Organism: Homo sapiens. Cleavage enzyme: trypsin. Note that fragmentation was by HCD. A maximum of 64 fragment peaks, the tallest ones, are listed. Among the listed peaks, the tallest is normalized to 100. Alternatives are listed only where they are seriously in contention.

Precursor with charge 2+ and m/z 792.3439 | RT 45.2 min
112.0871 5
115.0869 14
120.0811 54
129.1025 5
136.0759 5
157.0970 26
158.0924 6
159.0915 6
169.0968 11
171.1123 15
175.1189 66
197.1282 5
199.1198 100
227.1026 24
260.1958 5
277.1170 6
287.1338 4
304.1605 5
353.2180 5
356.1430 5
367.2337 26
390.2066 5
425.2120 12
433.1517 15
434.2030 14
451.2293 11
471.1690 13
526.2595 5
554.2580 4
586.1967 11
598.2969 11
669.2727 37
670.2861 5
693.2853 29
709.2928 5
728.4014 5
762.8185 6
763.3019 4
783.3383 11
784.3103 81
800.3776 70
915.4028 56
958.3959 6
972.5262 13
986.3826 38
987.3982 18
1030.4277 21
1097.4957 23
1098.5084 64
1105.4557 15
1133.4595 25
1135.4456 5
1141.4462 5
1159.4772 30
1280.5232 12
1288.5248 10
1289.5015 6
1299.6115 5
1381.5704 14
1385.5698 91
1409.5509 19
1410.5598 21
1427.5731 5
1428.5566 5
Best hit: [Acetyl]-RPEEDDMAFFER (near certain, 99%)
Mods: acetylation on the N-terminus
Protein match: Protein FAM221A (FAM221A, A4D161)
Position in protein: 260-271
Organism: Homo sapiens
Precursor neutral mass: 1582.673 Da
Annotation:
| m/z | ion |
|---|---|
| 199.1198 | b1+ |
| 1385.5698 | y11+ |
| 784.3103 | b6+ |
| 800.3776 | y6+ |
| 175.1189 | y1+ |
| 915.4028 | y7+ |
| 120.0811 | imm(F) |
| 986.3826 | b8+ |
| 669.2727 | b5+ |
| 1159.4772 | y9+ |
| 693.2853 | y11++ |
| 1133.4595 | b9+ |
| 227.1026 | int(PE) |
| 1410.5598 | b11+ M+1 |
| 1030.4277 | y8+ |
| 1409.5509 | b11+ |
| 1105.4557 | a9+ |
| 1381.5704 | a11+ |
| 434.2030 | y3-NH3+ |
| 471.1690 | int(PEED) |
| 1280.5232 | b10+ |
| 425.2120 | b3+ |
| 586.1967 | int(PEEDD) |
| 598.2969 | y4+ |
| 451.2293 | y3+ |
| 783.3383 | prec-H2O++ |
| 1288.5248 | y10+ |
| 158.0924 | y1-NH3+ |
| 958.3959 | a8+ |
| 277.1170 | int(FE) |
| 304.1605 | y2+ |
| 1141.4462 | y9-H2O+ |
| 112.0871 | imm(R-NH3) |
| 356.1430 | int(PEE) |
| 526.2595 | a4+ |
| 287.1338 | y2-NH3+ |
| 554.2580 | b4+ |